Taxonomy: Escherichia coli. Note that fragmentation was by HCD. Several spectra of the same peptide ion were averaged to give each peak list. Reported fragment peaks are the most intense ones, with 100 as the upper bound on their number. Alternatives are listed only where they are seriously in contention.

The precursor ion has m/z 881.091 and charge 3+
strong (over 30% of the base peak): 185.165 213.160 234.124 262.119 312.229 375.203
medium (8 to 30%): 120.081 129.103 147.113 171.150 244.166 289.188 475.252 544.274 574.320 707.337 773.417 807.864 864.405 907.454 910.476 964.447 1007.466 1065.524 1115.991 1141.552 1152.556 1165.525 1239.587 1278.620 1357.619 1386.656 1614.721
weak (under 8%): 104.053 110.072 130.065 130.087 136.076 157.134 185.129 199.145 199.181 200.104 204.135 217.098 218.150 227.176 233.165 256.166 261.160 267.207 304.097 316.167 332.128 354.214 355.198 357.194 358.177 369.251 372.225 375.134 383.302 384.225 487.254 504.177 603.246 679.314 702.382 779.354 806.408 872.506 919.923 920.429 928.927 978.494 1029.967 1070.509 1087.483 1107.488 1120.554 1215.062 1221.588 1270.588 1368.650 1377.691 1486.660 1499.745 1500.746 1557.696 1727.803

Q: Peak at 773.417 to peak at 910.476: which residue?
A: That is a gap of 137.059, so it matches histidine (H) (residue mass 137.059).

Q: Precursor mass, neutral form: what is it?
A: Taking the proton mass 1.00728 off the m/z and then multiplying by 3 gives 2640.251 Da.

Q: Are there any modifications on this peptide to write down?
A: Yes, carbamidomethylation on C17.

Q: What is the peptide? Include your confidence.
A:
#1 VLVVGDMAELGAESEAC(cam)HAQVGEAAK: almost certain

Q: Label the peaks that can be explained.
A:
m/z 104.053: imm. M
m/z 110.072: imm. H
m/z 129.103: y1-H2O
m/z 130.087: y1-NH3
m/z 147.113: y1
m/z 171.150: int VV-CO
m/z 185.165: a2
m/z 199.145: int VV
m/z 200.104: int AQ
m/z 213.160: b2
m/z 218.150: y2
m/z 256.166: int VVG
m/z 289.188: y3
m/z 304.097: int GDM
m/z 312.229: b3
m/z 332.128: int MAE
m/z 369.251: int LVVG
m/z 375.134: int GDMA
m/z 475.252: y5
m/z 574.320: y6
m/z 679.314: y13^2
m/z 702.382: y7
m/z 773.417: y8
m/z 779.354: y15^2
m/z 807.864: y16^2
m/z 864.405: y17^2
m/z 910.476: y9
m/z 919.923: y18-H2O^2
m/z 920.429: y18-H2O^2+i
m/z 928.927: y18^2
m/z 964.447: y19^2
m/z 1029.967: y20^2
m/z 1070.509: y10
m/z 1087.483: y21^2
m/z 1107.488: y22-NH3^2
m/z 1115.991: y22^2
m/z 1141.552: y11
m/z 1165.525: y23^2
m/z 1215.062: y24^2
m/z 1270.588: y12
m/z 1357.619: y13
m/z 1486.660: y14
m/z 1557.696: y15
m/z 1614.721: y16
m/z 1727.803: y17

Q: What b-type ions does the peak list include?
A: b2 and b3.